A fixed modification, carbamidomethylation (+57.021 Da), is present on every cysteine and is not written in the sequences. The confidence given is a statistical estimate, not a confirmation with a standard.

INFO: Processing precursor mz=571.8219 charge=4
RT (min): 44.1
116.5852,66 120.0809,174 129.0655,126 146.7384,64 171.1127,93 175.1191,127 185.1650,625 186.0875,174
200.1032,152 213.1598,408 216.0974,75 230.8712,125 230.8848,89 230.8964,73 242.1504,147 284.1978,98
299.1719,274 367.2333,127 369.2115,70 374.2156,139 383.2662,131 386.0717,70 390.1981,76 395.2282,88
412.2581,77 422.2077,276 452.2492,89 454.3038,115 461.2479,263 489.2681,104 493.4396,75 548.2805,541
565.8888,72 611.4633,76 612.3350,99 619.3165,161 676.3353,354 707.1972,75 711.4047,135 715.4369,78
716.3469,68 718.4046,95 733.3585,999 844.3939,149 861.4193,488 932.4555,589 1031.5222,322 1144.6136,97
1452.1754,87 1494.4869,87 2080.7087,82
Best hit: VLSSLQTIQGLLVAQGGASSQAR, almost certain, 99%
Chemical formula: C97H170N30O33
Explained intensity: 77%
Backbone bonds with an ion: 12 of 22
Identified fragments:
m/z 733.3585: y8
m/z 185.1650: a2
m/z 932.4555: y10
m/z 548.2805: y5
m/z 861.4193: y9
m/z 213.1598: b2
m/z 676.3353: y7
m/z 1031.5222: y11
m/z 422.2077: y9-H2O^2
m/z 299.1719: internal-IQG
m/z 461.2479: y4
m/z 186.0875: internal-QG
m/z 619.3165: y6
m/z 200.1032: internal-AQ
m/z 844.3939: y9-NH3
m/z 242.1504: internal-LQ
m/z 374.2156: y3
m/z 711.4047: b7-H2O
m/z 383.2662: internal-GLLV
m/z 175.1191: y1
m/z 129.0655: internal-GA
m/z 284.1978: internal-GLL
m/z 1144.6136: y12
m/z 171.1127: internal-GL
m/z 412.2581: internal-IQGL
m/z 216.0974: internal-SQ
m/z 369.2115: b4-H2O

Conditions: Protease for the digest: trypsin. The instrument was Q Exactive.